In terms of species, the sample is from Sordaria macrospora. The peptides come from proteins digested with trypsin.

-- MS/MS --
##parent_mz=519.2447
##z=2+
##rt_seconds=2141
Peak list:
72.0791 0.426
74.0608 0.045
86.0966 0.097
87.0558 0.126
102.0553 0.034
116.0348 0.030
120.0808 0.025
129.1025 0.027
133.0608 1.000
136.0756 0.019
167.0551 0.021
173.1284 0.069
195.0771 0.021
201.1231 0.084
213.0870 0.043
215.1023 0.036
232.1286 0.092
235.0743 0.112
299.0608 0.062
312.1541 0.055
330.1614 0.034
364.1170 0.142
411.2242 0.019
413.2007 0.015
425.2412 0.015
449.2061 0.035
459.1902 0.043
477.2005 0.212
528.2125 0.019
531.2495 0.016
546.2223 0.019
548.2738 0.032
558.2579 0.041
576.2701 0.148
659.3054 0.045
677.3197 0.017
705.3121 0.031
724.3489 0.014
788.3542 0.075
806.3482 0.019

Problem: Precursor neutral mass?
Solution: The m/z less the proton mass (1.00728), all multiplied by 2, is 1036.475 Da.

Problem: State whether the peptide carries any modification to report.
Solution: Yes. Modification list: oxidation on M1.

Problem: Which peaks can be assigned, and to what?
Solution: {"y1 +N": 133.0608, "y2 +V": 232.1286, "b2 +M[Oxidation]S": 235.0743, "b3 +E": 364.1170, "b4 +L": 477.2005, "b5 +V": 576.2701, "b6 +E": 705.3121, "y1-17": 116.0348, "y2-17": 215.1023, "b4-64": 413.2007, "b4-18": 459.1902, "b5-18": 558.2579, "b7-18": 788.3542, "a4": 449.2061, "a5": 548.2738, "a6": 677.3197, "int. TV-28": 173.1284, "int. TV": 201.1231, "imm V": 72.0791, "imm T": 74.0608, "imm L/I": 86.0966, "imm N": 87.0558, "imm E": 102.0553}

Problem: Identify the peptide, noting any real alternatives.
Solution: M[Oxidation]SELVETVN
Confidence: firm, 99%

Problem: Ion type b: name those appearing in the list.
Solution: b2, b3, b4, b5 and b6.